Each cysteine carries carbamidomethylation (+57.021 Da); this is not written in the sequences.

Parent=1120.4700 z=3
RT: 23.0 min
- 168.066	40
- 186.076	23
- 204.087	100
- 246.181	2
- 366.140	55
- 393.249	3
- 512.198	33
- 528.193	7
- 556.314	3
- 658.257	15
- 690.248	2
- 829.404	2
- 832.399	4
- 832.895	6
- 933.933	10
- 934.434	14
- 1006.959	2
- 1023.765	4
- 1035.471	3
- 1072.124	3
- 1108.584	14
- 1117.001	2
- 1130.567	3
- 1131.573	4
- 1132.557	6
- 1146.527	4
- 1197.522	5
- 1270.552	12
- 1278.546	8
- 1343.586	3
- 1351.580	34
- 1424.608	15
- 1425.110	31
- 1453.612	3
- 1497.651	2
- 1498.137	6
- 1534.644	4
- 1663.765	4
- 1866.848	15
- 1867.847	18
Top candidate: LAFQNM(+15.99)NGSEYFVK plus an N-glycan near 1696 Da; its composition is open, probability 90%
Fragment matches: 204.087: oxonium HexNAc; 366.140: oxonium HexHexNAc; 168.066: oxonium HexNAc-2H2O; 512.198: oxonium HexHexNAcFuc; 186.076: oxonium HexNAc-H2O; 1867.847: Y1 isotope; 1866.848: Y1; 934.434: Y1++ isotope; 933.933: Y1++; 1278.546: Y5++; 528.193: oxonium Hex2HexNAc; 832.895: Y0++ isotope; 1197.522: Y4++; 832.399: Y0++; 1663.765: Y0; 556.314: y4; 393.249: y3; 1035.471: Y2++; 246.181: y2; 829.404: y7; 1006.959: Y1+Fuc++

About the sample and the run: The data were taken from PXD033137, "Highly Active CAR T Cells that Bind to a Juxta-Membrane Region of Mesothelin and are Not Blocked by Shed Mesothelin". Sample from Homo sapiens. Sample details: extract: anti-MSLN affinity-purified shed MSLN, trypsin digest; fraction: fraction 4. The protease here was trypsin. The measurements were made on Orbitrap Fusion.